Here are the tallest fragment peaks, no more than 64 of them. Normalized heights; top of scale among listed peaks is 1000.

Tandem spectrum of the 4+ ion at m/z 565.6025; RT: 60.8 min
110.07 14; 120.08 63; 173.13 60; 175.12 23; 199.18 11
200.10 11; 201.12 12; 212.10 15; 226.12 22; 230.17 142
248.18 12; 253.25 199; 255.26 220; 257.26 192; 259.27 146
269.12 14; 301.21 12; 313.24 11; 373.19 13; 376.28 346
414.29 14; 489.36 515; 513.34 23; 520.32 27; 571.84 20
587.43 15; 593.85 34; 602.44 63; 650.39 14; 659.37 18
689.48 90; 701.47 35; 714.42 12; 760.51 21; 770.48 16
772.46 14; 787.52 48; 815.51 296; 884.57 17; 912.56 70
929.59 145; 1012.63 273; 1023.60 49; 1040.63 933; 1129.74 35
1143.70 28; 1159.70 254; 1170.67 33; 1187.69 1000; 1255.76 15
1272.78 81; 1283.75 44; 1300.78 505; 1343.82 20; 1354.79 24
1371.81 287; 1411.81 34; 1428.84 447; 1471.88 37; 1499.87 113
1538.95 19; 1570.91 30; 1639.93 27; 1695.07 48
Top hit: (+229.16)-K(+229.16)NNPQFLAGAASILK(+229.16)
Confidence: near certain, 99%
PTMs: a TMT 6/10/11-plex tag on the N-terminus, a TMT 6/10/11-plex tag on K1 and a TMT 6/10/11-plex tag on K15
Elemental formula: C95[13C]12H178N23[15N]3O26
Bonds covered: 14 of 14
Organism: Pisum sativum
Neutral mass: 2258.381 Da
Explained peaks:
110.07 14 [?]; 120.08 63 [imm(F)]; 173.13 60 [int SI-CO]; 175.12 23 [?]; 199.18 11 [?]
200.10 11 [int AGA]; 201.12 12 [int SI]; 212.10 15 [int NP]; 226.12 22 [int PQ]; 230.17 142 [cleaved tag]
248.18 12 [?]; 253.25 199 [?]; 255.26 220 [?]; 257.26 192 [?]; 259.27 146 [?]
269.12 14 [?]; 301.21 12 [?]; 313.24 11 [?]; 373.19 13 [int PQF]; 376.28 346 [y1]
414.29 14 [?]; 489.36 515 [y2]; 513.34 23 [?]; 520.32 27 [?]; 571.84 20 [?]
587.43 15 [b1]; 593.85 34 [?]; 602.44 63 [y3]; 650.39 14 [?]; 659.37 18 [?]
689.48 90 [y4]; 701.47 35 [b2]; 714.42 12 [y12-NH3²⁺]; 760.51 21 [y5]; 770.48 16 [?]
772.46 14 [?]; 787.52 48 [a3]; 815.51 296 [b3]; 884.57 17 [a4]; 912.56 70 [b4]
929.59 145 [?]; 1012.63 273 [a5]; 1023.60 49 [b5-NH3]; 1040.63 933 [b5]; 1129.74 35 [?]
1143.70 28 [?]; 1159.70 254 [a6]; 1170.67 33 [b6-NH3]; 1187.69 1000 [b6]; 1255.76 15 [?]
1272.78 81 [a7]; 1283.75 44 [b7-NH3]; 1300.78 505 [b7]; 1343.82 20 [a8]; 1354.79 24 [b8-NH3]
1371.81 287 [b8]; 1411.81 34 [b9-NH3]; 1428.84 447 [b9]; 1471.88 37 [a10]; 1499.87 113 [b10]
1538.95 19 [?]; 1570.91 30 [b11]; 1639.93 27 [b12-H2O]; 1695.07 48 [?]

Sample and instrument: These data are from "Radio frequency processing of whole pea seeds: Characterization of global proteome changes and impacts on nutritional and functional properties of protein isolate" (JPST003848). The sample under study is from Lathyrus oleraceus subsp. oleraceus. Sample details: material: seed protein isolate. The peptides come from proteins digested with trypsin. Run on Q Exactive.